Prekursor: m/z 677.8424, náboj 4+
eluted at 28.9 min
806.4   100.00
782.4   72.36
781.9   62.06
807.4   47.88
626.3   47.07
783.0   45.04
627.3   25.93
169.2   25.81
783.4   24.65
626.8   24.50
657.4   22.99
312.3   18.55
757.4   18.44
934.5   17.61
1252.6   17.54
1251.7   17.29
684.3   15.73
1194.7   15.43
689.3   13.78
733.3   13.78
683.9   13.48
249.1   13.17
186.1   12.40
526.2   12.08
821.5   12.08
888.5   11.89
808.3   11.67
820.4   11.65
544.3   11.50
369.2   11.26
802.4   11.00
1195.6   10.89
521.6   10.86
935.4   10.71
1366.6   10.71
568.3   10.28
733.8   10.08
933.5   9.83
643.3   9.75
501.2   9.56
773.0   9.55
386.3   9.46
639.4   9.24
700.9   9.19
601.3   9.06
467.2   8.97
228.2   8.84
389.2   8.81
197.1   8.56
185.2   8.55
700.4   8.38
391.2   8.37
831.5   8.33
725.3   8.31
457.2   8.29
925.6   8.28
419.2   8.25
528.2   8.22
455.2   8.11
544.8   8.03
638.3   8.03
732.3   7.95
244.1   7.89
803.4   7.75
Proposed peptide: LSADQAAYINVPVDGPYKPAHYRY (prob. 99%)
Modifications: none; Elemental formula: C125H182N32O36; Calculated monoisotopic mass: 2707.3395 Da; Precursor mass error: +0.4 ppm; Bond coverage: 14 of 23; Source protein: Adenosylhomocysteinase (CHLRE_03g204250v5, A8IXE0); Protein positions: 460-483; Taxon: Chlamydomonas reinhardtii; Neutral mass: 2707.340 Da
Annotated peaks: 806.4: y6; 781.9: y13(2+); 807.4: y6+i; 626.3: y10(2+); 657.4: b7; 934.5: y7; 1251.7: y10; 1194.7: y9; 733.3: y12(2+); 683.9: y11(2+); 820.4: b8; 369.2: b4-H2O; 802.4: b8-H2O; 1195.6: y9+i; 935.4: y7+i; 1366.6: y11; 568.3: b6-H2O; 933.5: b9; 501.2: y3; 773.0: y13-H2O(2+); 639.4: b7-H2O; 831.5: y14(2+); 638.3: y4; 732.3: y19(3+); 244.1: a3

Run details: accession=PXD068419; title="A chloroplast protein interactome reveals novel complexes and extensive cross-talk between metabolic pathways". The sample was sourced from Chlamydomonas reinhardtii. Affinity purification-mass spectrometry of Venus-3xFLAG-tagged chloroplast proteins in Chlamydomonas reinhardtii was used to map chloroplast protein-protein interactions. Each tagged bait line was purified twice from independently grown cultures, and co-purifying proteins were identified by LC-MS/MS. Recorded for this sample: material: cells; genotype: expressing Venus-3xFLAG-tagged chloroplast protein; treatment: anti-FLAG affinity purification; medium: TP medium, air bubbling, 150 umol photons m-2 s-1 light; extract: FLAG pull-down eluate, in-gel tryptic digest. The proteins were cleaved with trypsin. Instrument | Orbitrap Fusion Lumos. Expect fragment mass errors of up to 0.5 m/z.